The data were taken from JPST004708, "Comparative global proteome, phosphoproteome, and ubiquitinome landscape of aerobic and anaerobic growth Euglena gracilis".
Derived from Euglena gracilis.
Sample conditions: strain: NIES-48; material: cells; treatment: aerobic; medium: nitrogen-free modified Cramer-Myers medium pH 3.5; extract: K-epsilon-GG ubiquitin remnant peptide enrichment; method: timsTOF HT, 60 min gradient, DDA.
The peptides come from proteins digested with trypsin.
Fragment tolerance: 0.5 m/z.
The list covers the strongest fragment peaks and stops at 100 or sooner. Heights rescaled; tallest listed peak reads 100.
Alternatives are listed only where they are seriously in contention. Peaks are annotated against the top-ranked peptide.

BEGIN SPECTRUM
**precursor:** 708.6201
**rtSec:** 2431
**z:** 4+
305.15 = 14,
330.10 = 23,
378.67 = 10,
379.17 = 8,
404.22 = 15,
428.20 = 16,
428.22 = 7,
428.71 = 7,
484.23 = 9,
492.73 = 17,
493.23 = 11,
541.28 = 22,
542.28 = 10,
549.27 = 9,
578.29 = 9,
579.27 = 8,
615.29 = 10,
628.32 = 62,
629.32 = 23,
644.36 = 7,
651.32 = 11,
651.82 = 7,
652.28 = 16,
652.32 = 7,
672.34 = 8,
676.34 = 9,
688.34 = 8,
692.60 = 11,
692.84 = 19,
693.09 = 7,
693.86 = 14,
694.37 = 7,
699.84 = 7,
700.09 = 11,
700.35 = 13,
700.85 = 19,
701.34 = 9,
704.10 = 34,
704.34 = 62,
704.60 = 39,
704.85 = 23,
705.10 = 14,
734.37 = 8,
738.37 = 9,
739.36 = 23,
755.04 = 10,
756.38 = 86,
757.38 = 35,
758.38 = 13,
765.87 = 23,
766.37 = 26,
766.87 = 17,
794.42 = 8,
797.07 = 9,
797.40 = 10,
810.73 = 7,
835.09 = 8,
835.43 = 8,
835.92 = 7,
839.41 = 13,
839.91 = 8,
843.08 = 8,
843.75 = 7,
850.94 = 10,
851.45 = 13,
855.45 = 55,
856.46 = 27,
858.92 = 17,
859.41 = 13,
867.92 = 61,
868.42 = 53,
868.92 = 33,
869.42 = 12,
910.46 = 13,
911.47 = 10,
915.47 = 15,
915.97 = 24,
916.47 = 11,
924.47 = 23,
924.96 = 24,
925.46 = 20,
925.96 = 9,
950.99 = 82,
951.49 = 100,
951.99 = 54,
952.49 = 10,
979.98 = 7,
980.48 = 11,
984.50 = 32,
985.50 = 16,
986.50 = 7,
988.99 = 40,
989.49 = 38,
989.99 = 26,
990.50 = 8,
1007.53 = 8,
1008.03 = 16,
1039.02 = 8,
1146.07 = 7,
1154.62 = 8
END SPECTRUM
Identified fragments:
305.15  y3
404.22  y4
541.28  y5
628.32  y6
756.38  y7
855.45  y8
428.22  y8(2+)
984.50  y9
1154.62  y11
330.10  b3
615.29  b11(2+)
700.85  b13(2+)
766.37  b14(2+)
839.41  b15(2+)
867.92  b16(2+)
924.96  b17(2+)
988.99  b18(2+)
1039.02  b19(2+)
1146.07  b21(2+)
738.37  y7-H2O
739.36  y7-NH3
979.98  b18-H2O(2+)
704.34  p-H2O(4+)
542.28  y5 iso1
629.32  y6 iso1
757.38  y7 iso1
856.46  y8 iso1
985.50  y9 iso1
Interpretation: EAEIKNGRLAM(ox)IGMFGLEVQSHVTGK (almost certain)
Mods: oxidation on M11
Elemental formula: C122H203N35O38S2
Backbone bonds with an ion: 13 of 25
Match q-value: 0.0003